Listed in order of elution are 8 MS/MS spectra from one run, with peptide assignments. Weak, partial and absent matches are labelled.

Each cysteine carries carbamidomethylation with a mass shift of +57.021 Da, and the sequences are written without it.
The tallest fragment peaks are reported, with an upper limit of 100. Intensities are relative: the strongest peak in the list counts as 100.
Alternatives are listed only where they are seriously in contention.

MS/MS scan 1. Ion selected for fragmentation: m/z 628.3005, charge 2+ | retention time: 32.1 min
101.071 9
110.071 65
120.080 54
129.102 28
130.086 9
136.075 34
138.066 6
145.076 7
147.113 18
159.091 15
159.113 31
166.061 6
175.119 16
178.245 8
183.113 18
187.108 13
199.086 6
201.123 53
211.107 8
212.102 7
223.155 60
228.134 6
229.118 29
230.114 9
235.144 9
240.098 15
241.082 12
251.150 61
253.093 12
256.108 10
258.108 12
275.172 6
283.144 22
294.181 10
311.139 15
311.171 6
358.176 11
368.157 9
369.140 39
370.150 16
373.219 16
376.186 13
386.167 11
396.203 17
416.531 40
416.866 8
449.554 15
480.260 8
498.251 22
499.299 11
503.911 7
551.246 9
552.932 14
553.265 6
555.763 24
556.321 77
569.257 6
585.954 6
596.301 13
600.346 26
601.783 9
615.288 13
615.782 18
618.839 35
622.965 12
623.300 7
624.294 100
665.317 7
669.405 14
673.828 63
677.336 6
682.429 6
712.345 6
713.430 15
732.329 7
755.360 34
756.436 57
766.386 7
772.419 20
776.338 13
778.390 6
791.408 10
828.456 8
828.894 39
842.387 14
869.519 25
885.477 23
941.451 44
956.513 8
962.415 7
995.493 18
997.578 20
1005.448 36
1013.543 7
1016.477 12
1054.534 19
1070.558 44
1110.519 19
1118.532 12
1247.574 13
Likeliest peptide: HLYTGGM(ox)WFK, probability 85%
Calculated mass: 1254.5856 Da; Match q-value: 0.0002
Fragment ions: imm. H at 110.07; b2+ at 251.15; a2+ at 223.16; imm. F at 120.08; y8-CH4SO+ at 941.45; y8+ at 1005.45; imm. Y at 136.08; y1-H2O+ at 129.10; y9-CH4SO+ at 1054.53; y1+ at 147.11; b3-H2O+ at 396.20; imm. W at 159.09; y7+ at 842.39; b7+ at 776.34; parent-CH4SO++ at 596.30; y9+ at 1118.53; y2+ at 294.18; y1-NH3+ at 130.09; y3+ at 480.26; b8+ at 962.42; y6-CH4SO+ at 677.34; y7-CH4SO+ at 778.39; b7-CH4SO+ at 712.35

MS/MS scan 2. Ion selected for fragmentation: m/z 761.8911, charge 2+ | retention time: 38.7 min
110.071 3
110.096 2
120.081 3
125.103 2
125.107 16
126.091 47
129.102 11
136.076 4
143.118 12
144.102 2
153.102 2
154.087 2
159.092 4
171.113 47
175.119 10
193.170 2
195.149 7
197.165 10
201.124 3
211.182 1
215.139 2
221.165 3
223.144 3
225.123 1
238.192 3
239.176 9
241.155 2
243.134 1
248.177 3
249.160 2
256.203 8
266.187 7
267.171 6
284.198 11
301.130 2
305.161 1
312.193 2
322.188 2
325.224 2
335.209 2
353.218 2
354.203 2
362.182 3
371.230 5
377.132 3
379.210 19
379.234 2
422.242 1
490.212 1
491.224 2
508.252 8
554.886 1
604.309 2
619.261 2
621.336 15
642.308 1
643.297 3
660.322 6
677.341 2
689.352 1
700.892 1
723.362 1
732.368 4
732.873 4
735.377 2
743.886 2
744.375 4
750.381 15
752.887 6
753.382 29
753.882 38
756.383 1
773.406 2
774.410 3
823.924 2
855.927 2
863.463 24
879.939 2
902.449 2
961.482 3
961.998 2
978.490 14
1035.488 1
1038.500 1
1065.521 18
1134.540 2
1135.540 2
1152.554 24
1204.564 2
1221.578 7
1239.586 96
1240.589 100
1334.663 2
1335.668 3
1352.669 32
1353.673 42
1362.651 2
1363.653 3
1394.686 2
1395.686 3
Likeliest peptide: (ac)-KLSSSDIEIEGFR, probability 90%
Calculated mass: 1521.7675 Da; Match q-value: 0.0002
Fragment ions: y11+ iso1 at 1240.59; y11+ at 1239.59; b1+ at 171.11; y12+ iso1 at 1353.67; parent-NH3++ iso1 at 753.88; y12+ at 1352.67; parent-NH3++ at 753.38; y10+ at 1152.55; y7+ at 863.46; y3+ at 379.21; y9+ at 1065.52; y5+ at 621.34; y6+ at 750.38; y8+ at 978.49; a1+ at 143.12; b2+ at 284.20; y1+ at 175.12; a2+ at 256.20; y4+ at 508.25; b2-H2O+ at 266.19; y11-H2O+ at 1221.58; b2-NH3+ at 267.17; b6+ at 660.32; parent-H2O++ at 752.89; b3+ at 371.23; y6-H2O+ at 732.37; int. SSSD at 377.13; imm. F at 120.08; y12-H2O+ iso1 at 1335.67; b6-NH3+ at 643.30; y3-NH3+ at 362.18; int. LS at 201.12; y5-NH3+ at 604.31; b3-H2O+ at 353.22; b7+ at 773.41; y4-NH3+ at 491.22; b3-NH3+ at 354.20; y10-H2O+ iso1 at 1135.54; y12-H2O+ at 1334.66; b8+ at 902.45; y10-H2O+ at 1134.54; y2+ at 322.19; int. IE-CO at 215.14; y2-NH3+ at 305.16; int. IE-H2O at 225.12; b6-H2O+ at 642.31; int. IE at 243.13; b7-NH3+ at 756.38

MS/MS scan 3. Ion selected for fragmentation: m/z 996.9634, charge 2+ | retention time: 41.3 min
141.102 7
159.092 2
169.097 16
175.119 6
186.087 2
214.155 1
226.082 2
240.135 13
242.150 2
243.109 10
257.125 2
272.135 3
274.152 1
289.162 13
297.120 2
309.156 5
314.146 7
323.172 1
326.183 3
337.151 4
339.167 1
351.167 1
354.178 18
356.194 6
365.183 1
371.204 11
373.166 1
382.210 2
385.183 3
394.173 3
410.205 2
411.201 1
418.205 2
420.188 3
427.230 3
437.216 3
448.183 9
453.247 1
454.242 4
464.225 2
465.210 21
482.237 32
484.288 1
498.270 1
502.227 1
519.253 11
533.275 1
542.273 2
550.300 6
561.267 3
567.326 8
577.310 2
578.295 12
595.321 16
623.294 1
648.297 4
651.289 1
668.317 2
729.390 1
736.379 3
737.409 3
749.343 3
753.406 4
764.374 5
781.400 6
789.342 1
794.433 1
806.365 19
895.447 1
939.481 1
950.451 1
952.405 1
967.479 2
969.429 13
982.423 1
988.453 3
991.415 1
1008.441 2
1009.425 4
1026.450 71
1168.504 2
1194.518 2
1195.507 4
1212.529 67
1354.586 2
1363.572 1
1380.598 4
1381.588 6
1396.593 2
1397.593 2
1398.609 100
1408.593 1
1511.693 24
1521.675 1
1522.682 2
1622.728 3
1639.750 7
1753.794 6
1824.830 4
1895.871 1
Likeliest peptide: PAANQIWWGYGTETENR, probability 99%
Calculated mass: 1991.9126 Da; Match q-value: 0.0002
Fragment ions: y11+ at 1398.61; y9+ at 1026.45; y10+ at 1212.53; b5+ at 482.24; y12+ at 1511.69; b5-NH3+ at 465.21; y7+ at 806.37; b4+ at 354.18; b2+ at 169.10; b6+ at 595.32; y8+ at 969.43; b3+ at 240.14; y2+ at 289.16; b6-NH3+ at 578.30; y4+ at 519.25; int. NQ at 243.11; a6+ at 567.33; a2+ at 141.10; y13+ at 1639.75; int. ANQ at 314.15; b7+ at 781.40; int. NQI at 356.19; y14+ at 1753.79; y1+ at 175.12; y11-NH3+ at 1381.59; b7-NH3+ at 764.37; a7+ at 753.41; y9-NH3+ at 1009.43; y10-NH3+ at 1195.51; y15+ at 1824.83; a5+ at 454.24; y11-H2O+ at 1380.60; y5+ at 648.30; b4-NH3+ at 337.15; parent-NH3++ at 988.45; y13-NH3+ at 1622.73; int. ANQI at 427.23; int. AANQ at 385.18; y2-NH3+ at 272.14; y6+ at 749.34; a4+ at 326.18; b5-H2O+ at 464.23; b8+ at 967.48; y10-H2O+ at 1194.52; y9-H2O+ at 1008.44; imm. W at 159.09; int. AN at 186.09; int. AAN at 257.13; b6-H2O+ at 577.31; y3+ at 418.21; int. QI at 242.15; int. NQIW at 542.27; y16+ at 1895.87; y7-NH3+ at 789.34; int. QI-CO at 214.16; y4-NH3+ at 502.23; a8+ at 939.48; b8-NH3+ at 950.45; int. WW at 373.17; y8-NH3+ at 952.41

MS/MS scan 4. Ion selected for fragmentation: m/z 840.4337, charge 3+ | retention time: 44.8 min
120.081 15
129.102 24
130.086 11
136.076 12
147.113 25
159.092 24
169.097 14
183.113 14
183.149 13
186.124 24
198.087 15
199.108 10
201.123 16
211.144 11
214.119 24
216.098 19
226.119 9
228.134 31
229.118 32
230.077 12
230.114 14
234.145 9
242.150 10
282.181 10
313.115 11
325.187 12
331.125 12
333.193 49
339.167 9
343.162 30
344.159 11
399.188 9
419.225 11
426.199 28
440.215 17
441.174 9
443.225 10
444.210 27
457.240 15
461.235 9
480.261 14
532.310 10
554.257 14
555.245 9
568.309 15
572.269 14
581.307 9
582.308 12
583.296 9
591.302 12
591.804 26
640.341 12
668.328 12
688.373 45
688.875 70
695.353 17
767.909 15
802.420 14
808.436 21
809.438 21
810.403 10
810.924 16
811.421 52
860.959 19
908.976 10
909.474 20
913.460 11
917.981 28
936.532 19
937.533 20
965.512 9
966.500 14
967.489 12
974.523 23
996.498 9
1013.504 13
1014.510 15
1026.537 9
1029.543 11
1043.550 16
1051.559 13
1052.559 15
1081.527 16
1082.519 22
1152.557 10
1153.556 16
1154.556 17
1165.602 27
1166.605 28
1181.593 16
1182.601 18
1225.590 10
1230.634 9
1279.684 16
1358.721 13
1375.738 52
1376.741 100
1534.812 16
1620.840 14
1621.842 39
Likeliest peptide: LDNTQLNVSGTPLN(deam)DKLNTFWK, probability 80%
Fragment ions: y11+ at 1376.74; y11++ at 688.88; y14++ at 811.42; y2+ at 333.19; y14+ at 1621.84; b2+ at 229.12; int. LN at 228.13; b3+ at 343.16; y16++ at 917.98; b4-H2O+ at 426.20; y9+ at 1166.61; b4+ at 444.21; y1+ at 147.11; imm. W at 159.09; int. NV at 214.12; y1-H2O+ at 129.10; int. NV-CO at 186.12; y17++ at 974.52; y6+ iso1 at 809.44; y6+ at 808.44; y7+ iso1 at 937.53; y16-NH3++ at 909.47; int. NT at 216.10; y15++ at 860.96; y7+ at 936.53; y5+ at 695.35; y13+ at 1534.81; a2+ at 201.12; y10+ at 1279.68; int. NTQL at 457.24; imm. F at 120.08; y8+ iso1 at 1052.56; y13++ at 767.91; int. NT-H2O at 198.09; b5+ at 572.27; int. TQ at 230.11; y14-H2O++ at 802.42; b5-H2O+ at 554.26; y3+ at 480.26; y11-H2O+ at 1358.72; y8+ at 1051.56; int. PL-CO at 183.15; b6-NH3+ at 668.33; int. DN at 230.08; int. DNT at 331.13; b9-H2O+ at 967.49; y10++ at 640.34; int. PL at 211.14; int. NTQ at 344.16; y18-H2O++ at 1029.54; y1-NH3+ at 130.09; int. DNT-H2O at 313.12; y16-H2O++ at 908.98; int. TP at 199.11; int. QL at 242.15; b5-NH3+ at 555.25; y17-H2O++ at 965.51; y4+ at 581.31

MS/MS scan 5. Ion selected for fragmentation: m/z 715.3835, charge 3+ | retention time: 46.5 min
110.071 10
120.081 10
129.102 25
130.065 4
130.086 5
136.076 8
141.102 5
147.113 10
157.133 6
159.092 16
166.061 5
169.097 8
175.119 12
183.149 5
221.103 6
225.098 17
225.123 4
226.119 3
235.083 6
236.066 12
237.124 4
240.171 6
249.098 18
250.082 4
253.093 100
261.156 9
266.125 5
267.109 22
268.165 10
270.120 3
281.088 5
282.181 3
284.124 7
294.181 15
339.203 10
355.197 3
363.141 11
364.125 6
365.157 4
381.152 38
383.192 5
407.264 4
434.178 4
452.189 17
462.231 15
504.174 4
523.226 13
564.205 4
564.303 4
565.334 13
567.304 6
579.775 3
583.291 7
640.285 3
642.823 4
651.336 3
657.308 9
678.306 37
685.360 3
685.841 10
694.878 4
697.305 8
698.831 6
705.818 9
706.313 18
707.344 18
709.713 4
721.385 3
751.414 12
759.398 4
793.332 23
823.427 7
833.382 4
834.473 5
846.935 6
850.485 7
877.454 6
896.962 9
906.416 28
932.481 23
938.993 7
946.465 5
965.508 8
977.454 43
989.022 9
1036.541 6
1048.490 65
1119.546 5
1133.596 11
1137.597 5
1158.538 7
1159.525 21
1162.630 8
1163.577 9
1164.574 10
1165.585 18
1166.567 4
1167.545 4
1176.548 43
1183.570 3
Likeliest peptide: (+26)-IQAIHFDTTEKLEAFINK, probability 40%
Fragment ions: y1-H2O+ at 129.10; b3+ at 339.20; y1+ at 147.11; b2+ at 268.17; imm. H at 110.07; imm. F at 120.08; b10-H2O+ at 1164.57; y2+ at 261.16; y16++ at 938.99; a2+ at 240.17; y14++ at 846.94; y1-NH3+ at 130.09; y7+ at 834.47; parent-NH3+++ at 709.71; y6+ at 721.39

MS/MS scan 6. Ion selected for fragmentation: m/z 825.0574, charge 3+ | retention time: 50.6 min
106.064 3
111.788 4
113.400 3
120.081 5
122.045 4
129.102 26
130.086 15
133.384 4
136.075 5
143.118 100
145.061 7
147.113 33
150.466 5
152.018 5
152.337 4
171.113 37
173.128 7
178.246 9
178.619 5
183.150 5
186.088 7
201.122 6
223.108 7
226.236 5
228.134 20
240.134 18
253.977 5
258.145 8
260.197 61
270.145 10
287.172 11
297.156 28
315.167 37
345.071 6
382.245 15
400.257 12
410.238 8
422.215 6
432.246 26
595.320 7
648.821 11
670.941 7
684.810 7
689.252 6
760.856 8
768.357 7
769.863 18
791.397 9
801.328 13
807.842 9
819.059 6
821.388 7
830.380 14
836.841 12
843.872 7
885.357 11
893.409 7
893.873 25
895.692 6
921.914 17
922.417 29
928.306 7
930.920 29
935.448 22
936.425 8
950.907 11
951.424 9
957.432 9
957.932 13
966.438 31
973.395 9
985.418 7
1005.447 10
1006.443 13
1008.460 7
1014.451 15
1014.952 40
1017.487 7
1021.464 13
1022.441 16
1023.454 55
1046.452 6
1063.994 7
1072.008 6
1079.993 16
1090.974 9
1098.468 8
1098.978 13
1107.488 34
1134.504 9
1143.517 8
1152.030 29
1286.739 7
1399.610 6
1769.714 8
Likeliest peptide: GIGSINAGGSPLYVVDGSPFDGDIK, carrying a calcium ion in place of two protons (+37.947 Da) at an undetermined site, probability 90%
Fragment ions: a2+ at 143.12; y2+ at 260.20; y20++ at 1023.45; y20-NH3++ at 1014.95; b4+ at 315.17; b2+ at 171.11; y1+ at 147.11; y19++ at 966.44; y18++ at 930.92; y23++ at 1152.03; y18-H2O++ iso1 at 922.42; b4-H2O+ at 297.16; y4+ at 432.25; y1-H2O+ at 129.10; y9+ at 935.45; b3+ at 228.13; int. IGS-H2O at 240.13; y18-H2O++ at 921.91; y21++ at 1079.99; y1-NH3+ at 130.09; y20-H2O++ at 1014.45; y15++ at 830.38; y19-NH3++ at 957.93; a4+ at 287.17; y7+ at 791.40; y19-H2O++ at 957.43; int. IGS at 258.15; y23-NH3++ at 1143.52; b5-H2O+ at 410.24; y17-H2O++ at 893.41; int. SI-CO at 173.13; b7-H2O+ at 595.32; int. NA at 186.09; y23+++ at 768.36; int. GS at 145.06; parent-H2O+++ at 819.06; int. SI at 201.12; imm. Y at 136.08; imm. F at 120.08

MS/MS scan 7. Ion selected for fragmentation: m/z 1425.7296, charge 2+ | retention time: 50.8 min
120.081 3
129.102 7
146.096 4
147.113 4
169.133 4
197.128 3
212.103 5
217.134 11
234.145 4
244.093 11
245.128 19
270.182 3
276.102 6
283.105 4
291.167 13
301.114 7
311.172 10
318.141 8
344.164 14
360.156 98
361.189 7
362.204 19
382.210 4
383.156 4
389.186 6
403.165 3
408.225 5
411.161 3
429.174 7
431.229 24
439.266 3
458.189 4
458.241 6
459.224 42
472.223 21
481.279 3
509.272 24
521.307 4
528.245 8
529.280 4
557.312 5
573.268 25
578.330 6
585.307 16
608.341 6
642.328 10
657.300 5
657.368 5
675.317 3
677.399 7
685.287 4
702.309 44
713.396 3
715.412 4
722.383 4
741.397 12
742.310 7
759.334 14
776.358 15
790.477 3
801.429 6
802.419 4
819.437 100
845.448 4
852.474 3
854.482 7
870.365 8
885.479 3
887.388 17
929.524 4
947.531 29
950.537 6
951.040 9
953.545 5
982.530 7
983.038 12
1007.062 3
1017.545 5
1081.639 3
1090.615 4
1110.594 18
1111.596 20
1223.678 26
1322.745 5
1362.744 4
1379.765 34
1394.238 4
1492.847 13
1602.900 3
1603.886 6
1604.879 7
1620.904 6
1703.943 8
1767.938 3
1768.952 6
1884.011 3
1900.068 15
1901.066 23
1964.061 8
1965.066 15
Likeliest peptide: (+26)-FADVNEGQPVM(ox)QIGVLYKPNVFAGSK, probability 90%
Calculated mass: 2849.4422 Da; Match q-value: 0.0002
Fragment ions: y8+ at 819.44; b3+ at 360.16; b6+ at 702.31; b4+ at 459.22; y13+ at 1379.77; y9+ at 947.53; y11+ at 1223.68; b5+ at 573.27; y5+ at 509.27; a4+ at 431.23; y18-CH4SO+ iso1 at 1901.07; int. QPVM(ox) at 472.22; y10+ iso1 at 1111.60; y4+ at 362.20; b2+ at 245.13; y10+ at 1110.59; b8+ at 887.39; int. PVM(ox)QI at 585.31; y18-CH4SO+ at 1900.07; y18+ iso1 at 1965.07; b7+ at 759.33; int. PVM(ox) at 344.16; y3+ at 291.17; y14+ at 1492.85; y18++ iso1 at 983.04; int. NE at 244.09; a2+ at 217.13; int. PNV at 311.17; int. PVM(ox)QIG at 642.33; y18-CH4SO++ iso1 at 951.04; b8-NH3+ at 870.37; y18+ at 1964.06; y16-CH4SO+ at 1703.94; y15-NH3+ iso1 at 1604.88; int. NVF at 361.19; int. NEGQ at 429.17; int. NEG at 301.11; b7-NH3+ at 742.31; y1-H2O+ at 129.10; y18++ at 982.53; int. M(ox)QI at 389.19; int. PNVF at 458.24; y15+ at 1620.90; y18-CH4SO++ at 950.54; y6+ at 608.34; y16+ iso1 at 1768.95; y8-H2O+ at 801.43; y15-NH3+ at 1603.89; int. M(ox)Q at 276.10; int. PN at 212.10; y12+ at 1322.75; a1+ at 146.10; int. PNVFA at 529.28; int. GQPV at 382.21; y1+ at 147.11; y9-H2O+ at 929.52; int. NEG-H2O at 283.11; y13-NH3+ at 1362.74; b6-NH3+ at 685.29; y7+ at 722.38; int. DVNE at 458.19; int. PV-CO at 169.13; y2+ at 234.15; y15-H2O+ at 1602.90; y16+ at 1767.94; int. IGV at 270.18; imm. F at 120.08; int. PV at 197.13; int. KPNV at 439.27

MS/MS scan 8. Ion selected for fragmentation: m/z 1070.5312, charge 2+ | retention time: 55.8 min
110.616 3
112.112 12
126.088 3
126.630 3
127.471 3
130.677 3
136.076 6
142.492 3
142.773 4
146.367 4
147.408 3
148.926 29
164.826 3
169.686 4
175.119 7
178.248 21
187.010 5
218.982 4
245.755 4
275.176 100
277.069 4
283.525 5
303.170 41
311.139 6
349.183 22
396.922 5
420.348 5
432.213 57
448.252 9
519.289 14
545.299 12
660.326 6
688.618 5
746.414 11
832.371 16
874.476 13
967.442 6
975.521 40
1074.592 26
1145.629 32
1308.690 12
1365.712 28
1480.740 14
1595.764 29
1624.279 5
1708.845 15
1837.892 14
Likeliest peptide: (+26)-YIEIDDGYAVTQNIAVSSR, probability 85%
Calculated mass: 2139.0484 Da; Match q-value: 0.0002
Fragment ions: a2+ at 275.18; b3+ at 432.21; b2+ at 303.17; y9+ at 975.52; y11+ at 1145.63; y15+ at 1595.76; y13+ at 1365.71; y10+ at 1074.59; y3+ at 349.18; b7+ at 832.37; y16+ at 1708.85; y14+ at 1480.74; y17+ at 1837.89; y5+ at 519.29; y8+ at 874.48; b4+ at 545.30; y12+ at 1308.69; y7+ at 746.41; y4+ at 448.25; y1+ at 175.12; imm. Y at 136.08; b5+ at 660.33

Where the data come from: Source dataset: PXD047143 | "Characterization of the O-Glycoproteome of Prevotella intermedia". The sample was obtained from Prevotella intermedia ATCC 25611 = DSM 20706. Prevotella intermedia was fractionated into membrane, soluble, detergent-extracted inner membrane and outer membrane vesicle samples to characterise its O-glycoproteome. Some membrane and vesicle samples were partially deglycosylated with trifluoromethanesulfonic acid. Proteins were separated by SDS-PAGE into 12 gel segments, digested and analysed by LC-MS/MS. Recorded for this sample: strain: ATCC 25611. The protein sample was treated with trypsin for digestion. Measured on Orbitrap Fusion Lumos.